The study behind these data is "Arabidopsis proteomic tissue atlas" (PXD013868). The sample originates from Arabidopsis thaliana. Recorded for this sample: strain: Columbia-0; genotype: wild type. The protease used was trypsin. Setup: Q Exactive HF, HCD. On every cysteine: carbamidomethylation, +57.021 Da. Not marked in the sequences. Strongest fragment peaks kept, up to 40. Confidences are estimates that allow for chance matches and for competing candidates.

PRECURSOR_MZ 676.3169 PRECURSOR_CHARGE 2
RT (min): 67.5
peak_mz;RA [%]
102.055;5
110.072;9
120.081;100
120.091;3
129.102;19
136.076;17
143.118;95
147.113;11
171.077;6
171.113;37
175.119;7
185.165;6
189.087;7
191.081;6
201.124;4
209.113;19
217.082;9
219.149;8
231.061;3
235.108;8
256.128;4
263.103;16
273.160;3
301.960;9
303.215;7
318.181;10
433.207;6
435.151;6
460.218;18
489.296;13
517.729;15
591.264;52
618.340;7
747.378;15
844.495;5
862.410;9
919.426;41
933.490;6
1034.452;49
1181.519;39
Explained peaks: 120.081 = Imm-F, 143.118 = a2, 591.264 = y9^2, 1034.452 = y8, 919.426 = y7, 1181.519 = y9, 171.113 = b2, 129.102 = y1-H2O, 460.218 = y7^2, 263.103 = int FD, 517.729 = y8^2, 747.378 = y5, 489.296 = y3, 147.113 = y1, 318.181 = b3, 862.410 = y6, 235.108 = int FD-CO, 618.340 = y4, 303.215 = y2, 435.151 = int FDGD, 433.207 = b4, 102.055 = Imm-E
Potential peptides: {"GIFDGDEEWRK": 0.99}
Calculated mass: 1350.6204 Da
Mass error: -0.9 ppm
Share of listed intensity explained: 82%
Backbone bonds with an ion: 9 of 10
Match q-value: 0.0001
Observed mass: 1350.619 Da